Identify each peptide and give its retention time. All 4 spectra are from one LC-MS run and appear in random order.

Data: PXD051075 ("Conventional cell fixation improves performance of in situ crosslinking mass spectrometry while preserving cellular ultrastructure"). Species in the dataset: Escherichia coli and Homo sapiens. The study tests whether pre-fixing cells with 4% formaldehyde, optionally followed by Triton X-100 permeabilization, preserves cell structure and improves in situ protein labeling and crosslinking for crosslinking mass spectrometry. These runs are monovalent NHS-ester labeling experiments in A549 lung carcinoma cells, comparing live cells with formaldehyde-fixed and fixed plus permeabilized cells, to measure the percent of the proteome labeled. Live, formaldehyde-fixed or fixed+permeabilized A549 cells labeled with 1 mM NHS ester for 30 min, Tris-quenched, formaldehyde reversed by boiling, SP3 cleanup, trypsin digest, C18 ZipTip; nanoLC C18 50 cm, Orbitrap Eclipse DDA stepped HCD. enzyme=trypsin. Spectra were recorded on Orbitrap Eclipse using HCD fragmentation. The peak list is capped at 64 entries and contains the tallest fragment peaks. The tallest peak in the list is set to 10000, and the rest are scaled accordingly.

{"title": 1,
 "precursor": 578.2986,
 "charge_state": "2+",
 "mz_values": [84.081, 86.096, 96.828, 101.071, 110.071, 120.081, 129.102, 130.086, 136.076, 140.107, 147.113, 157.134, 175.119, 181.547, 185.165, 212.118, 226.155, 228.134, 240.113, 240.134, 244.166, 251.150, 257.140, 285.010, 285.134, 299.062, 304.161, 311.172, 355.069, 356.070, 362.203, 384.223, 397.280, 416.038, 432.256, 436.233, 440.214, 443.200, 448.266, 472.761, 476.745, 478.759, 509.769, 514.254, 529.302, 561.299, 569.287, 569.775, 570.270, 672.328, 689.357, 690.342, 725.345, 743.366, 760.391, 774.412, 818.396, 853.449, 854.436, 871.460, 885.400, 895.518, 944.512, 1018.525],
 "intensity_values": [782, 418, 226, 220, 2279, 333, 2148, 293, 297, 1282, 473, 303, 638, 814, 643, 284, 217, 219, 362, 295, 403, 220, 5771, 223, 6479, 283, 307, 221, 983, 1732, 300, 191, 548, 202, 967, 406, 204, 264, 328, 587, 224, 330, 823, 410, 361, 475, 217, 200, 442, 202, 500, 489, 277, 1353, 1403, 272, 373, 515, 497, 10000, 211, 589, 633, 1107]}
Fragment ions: 147.113 -> y1 +K, 432.256 -> y3 +RE, 774.412 -> y6 +NID, 871.460 -> y7 +P, 436.233 -> y7++, 1018.525 -> y8 +F, 509.769 -> y8++, 285.134 -> b2 +HF, 129.102 -> y1-H2O, 130.086 -> y1-NH3, 853.449 -> y7-H2O, 854.436 -> y7-NH3, 257.140 -> a2, 569.287 -> precursor-H2O++, 228.134 -> int. NI, 440.214 -> int. PNID, 84.081 -> imm. K-NH3, 86.096 -> imm. L/I, 110.071 -> imm. H, 120.081 -> imm. F
Proposed peptides: {"HFPNIDREK": 0.98}
Retention time: 21.8 min

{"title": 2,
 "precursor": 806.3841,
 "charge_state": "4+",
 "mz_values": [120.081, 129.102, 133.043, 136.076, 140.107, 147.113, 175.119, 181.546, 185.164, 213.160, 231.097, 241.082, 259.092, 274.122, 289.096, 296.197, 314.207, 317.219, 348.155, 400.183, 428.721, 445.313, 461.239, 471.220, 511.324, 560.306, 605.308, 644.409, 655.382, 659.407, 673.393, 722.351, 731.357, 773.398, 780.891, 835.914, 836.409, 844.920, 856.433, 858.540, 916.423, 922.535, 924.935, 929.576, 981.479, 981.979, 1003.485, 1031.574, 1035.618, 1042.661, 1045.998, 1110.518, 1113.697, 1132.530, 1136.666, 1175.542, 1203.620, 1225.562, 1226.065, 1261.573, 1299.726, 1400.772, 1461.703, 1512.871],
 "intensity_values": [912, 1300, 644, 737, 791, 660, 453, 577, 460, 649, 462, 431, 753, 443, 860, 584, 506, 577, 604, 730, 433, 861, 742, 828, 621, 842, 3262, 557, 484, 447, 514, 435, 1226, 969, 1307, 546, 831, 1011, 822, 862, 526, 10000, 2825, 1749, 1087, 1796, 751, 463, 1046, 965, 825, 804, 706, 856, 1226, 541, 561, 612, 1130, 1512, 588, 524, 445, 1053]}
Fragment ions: 147.113 -> y1 +K, 317.219 -> y3 +AV, 445.313 -> y4 +K, 659.407 -> y6 +VD, 1031.574 -> y9 +KED, 1203.620 -> y11 +GD, 1461.703 -> y13 +EE, 731.357 -> y13++, 780.891 -> y14++ +V, 844.920 -> y15++ +Q, 924.935 -> y16++ +C[+57.0215], 981.479 -> y17++ +L, 1045.998 -> y18++ +E, 1110.518 -> y19++ +E, 1225.562 -> y21++ +TE, 605.308 -> b5, 773.398 -> b7 +PA, 1003.485 -> b9 +TE, 1132.530 -> b10 +E, 1261.573 -> b11 +E, 129.102 -> y1-H2O, 722.351 -> y13-H2O++, 835.914 -> y15-H2O++, 836.409 -> y15-NH3++, 916.423 -> y16-NH3++, 856.433 -> b8-H2O, 120.081 -> imm. F, 133.043 -> imm. C(cam), 981.979 -> y17++ isotope, 1226.065 -> y21++ isotope
Proposed peptides: {"FPVFNPATEEELC[+57.0215]QVEEGDKEDVDKAVK": 0.99}
Another precursor seems to contribute: VLTYTIPISNPLGPK [z=2] - 213.160 -> b2, 314.207 -> b3, 511.324 -> y5, 922.535 -> y9, 1035.618 -> y10, 1136.666 -> y11, 1299.726 -> y12, 1400.772 -> y13
Retention time: 133.9 min

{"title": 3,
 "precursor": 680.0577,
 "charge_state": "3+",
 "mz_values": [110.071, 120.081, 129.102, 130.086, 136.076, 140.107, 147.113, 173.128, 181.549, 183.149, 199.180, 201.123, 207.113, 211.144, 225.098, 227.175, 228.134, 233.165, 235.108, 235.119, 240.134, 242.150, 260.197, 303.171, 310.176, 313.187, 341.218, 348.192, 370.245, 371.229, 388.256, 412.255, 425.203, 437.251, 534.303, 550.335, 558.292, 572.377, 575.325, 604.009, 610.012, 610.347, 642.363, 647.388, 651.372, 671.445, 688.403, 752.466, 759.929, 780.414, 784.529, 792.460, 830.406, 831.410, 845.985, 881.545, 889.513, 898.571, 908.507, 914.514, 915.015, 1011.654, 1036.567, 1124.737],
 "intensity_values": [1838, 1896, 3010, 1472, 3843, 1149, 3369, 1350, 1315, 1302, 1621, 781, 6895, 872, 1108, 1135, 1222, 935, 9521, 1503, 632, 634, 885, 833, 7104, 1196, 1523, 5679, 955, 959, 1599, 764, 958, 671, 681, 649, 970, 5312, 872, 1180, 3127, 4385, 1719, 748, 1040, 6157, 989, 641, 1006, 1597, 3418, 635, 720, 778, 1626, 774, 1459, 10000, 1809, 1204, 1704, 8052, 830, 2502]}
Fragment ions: 147.113 -> y1 +K, 310.176 -> y2 +Y, 425.203 -> y3 +D, 651.372 -> y5 +LL, 780.414 -> y6 +E, 908.507 -> y7 +K, 1036.567 -> y8 +Q, 575.325 -> y9++ +I, 845.985 -> y14++, 914.514 -> y15++ +H, 610.012 -> y15+++, 642.363 -> y16+++ +P, 211.144 -> b2 +LP, 534.303 -> b5 +HSV, 647.388 -> b6 +L, 889.513 -> b8 +LE, 129.102 -> y1-H2O, 130.086 -> y1-NH3, 183.149 -> a2, 370.245 -> int. IQK, 371.229 -> int. KEL, 437.251 -> int. HSVL, 110.071 -> imm. H, 136.076 -> imm. Y, 610.347 -> y15+++ isotope, 915.015 -> y15++ isotope
Proposed peptides: {"LPHSVLLEIQKELLDYK": 0.99}
Retention time: 144.8 min

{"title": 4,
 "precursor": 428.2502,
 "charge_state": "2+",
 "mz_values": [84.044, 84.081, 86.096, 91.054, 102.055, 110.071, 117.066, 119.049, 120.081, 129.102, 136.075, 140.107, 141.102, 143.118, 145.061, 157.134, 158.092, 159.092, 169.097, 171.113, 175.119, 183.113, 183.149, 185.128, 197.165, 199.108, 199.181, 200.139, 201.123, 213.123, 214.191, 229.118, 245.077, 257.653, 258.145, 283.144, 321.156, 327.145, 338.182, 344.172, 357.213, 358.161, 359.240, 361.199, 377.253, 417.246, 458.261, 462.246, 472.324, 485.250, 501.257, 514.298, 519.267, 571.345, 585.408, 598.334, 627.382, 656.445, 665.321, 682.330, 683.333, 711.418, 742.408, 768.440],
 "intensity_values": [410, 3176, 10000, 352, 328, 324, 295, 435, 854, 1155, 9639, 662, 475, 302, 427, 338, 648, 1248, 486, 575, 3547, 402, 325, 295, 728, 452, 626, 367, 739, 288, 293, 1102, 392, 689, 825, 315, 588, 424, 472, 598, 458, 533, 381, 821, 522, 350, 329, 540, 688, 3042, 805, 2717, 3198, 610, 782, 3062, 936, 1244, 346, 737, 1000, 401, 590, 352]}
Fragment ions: 175.119 -> y1 +R, 417.246 -> y3 +IE, 514.298 -> y4 +P, 257.653 -> y4++, 627.382 -> y5 +L, 742.408 -> y6 +D, 229.118 -> b2 +LD, 158.092 -> y1-NH3, 201.123 -> a2, 84.044 -> imm. E-H2O, 86.096 -> imm. L/I, 102.055 -> imm. E
Proposed peptides: {"LDLPIER": 0.85, "IDIPLER": 0.10}
Mass alone cannot separate the I and L versions.
Another precursor seems to contribute: SGLIFYR [z=2] - 145.061 -> b2, 258.145 -> b3, 338.182 -> y2, 485.250 -> y3, 598.334 -> y4, 711.418 -> y5, 768.440 -> y6
Retention time: 77.0 min